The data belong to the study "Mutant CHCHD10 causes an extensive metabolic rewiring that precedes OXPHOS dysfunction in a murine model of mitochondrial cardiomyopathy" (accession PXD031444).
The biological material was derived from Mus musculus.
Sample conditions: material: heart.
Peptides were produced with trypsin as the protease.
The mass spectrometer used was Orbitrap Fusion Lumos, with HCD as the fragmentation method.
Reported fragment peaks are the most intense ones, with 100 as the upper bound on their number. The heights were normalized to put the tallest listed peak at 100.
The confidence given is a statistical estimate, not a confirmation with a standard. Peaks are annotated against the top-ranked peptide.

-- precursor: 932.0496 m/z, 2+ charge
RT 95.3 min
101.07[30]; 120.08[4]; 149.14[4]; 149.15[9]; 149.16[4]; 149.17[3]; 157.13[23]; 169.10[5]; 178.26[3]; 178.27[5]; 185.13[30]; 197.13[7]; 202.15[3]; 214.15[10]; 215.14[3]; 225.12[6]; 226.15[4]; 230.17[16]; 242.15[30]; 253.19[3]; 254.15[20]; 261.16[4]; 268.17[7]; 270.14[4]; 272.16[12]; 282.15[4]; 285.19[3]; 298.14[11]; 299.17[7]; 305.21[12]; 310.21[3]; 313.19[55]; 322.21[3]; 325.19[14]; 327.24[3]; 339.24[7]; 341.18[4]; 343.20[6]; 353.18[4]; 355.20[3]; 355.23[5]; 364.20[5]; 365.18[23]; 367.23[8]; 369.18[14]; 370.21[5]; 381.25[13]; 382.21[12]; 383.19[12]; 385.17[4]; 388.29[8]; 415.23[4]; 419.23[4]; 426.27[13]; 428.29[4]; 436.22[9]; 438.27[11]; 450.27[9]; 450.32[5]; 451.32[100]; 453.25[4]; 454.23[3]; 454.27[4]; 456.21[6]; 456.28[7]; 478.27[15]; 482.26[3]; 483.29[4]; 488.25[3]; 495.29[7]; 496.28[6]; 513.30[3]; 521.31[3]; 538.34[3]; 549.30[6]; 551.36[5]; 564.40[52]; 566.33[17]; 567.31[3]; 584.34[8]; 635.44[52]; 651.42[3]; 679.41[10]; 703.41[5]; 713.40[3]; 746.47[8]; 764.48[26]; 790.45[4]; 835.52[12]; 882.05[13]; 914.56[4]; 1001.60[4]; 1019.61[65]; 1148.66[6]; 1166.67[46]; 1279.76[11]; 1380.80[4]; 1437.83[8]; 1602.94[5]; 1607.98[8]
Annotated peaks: y1 +K(tmtpro) (451.32); y2 +L (564.40); y3 +A (635.44); y4 +E (764.48); y5 +A (835.52); y7 +SP (1019.61); y8 +F (1166.67); y9 +L (1279.76); y10 +T (1380.80); y11 +G (1437.83); b2 +AL (185.13); b3 +Q (313.19); b4 +L (426.27); b5 +G (483.29); b6 +T (584.34); y4-H2O (746.47); y6-H2O (914.56); y7-H2O (1001.60); y8-H2O (1148.66); b6-H2O (566.33); b6-NH3 (567.31); b7-H2O (679.41); a2 (157.13); a3 (285.19); internal-PA (169.10); internal-TL-H2O (197.13); internal-LQ-CO (214.15); internal-TL (215.14); internal-LQ (242.15); internal-LGT-H2O (254.15); internal-LF (261.16); internal-LGT (272.16); internal-PAE (298.14); internal-QLG (299.17); internal-LQL (355.23); internal-PAEA (369.18); internal-SPAE (385.17); internal-GTLF (419.23); internal-PAEAL (482.26); imm(Q) (101.07); imm(F) (120.08); tag ion (305.21)
ID: ALQLGTLFSPAEALK(tmtpro)
Est. probability: 99%
PTMs: a TMTpro tag on K15
Formula: C80[13C]7H144N18[15N]2O24
Calculated mass: 1862.0838 Da
Precursor error: +0.5 ppm
Bond coverage: 12 of 14
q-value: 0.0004
Protein match: Enoyl-CoA delta isomerase 1, mitochondrial (Eci1, P42125)
Protein positions: 192-206
Species: Mus musculus
Residues the ladder does not order: A1-L2, S9-P10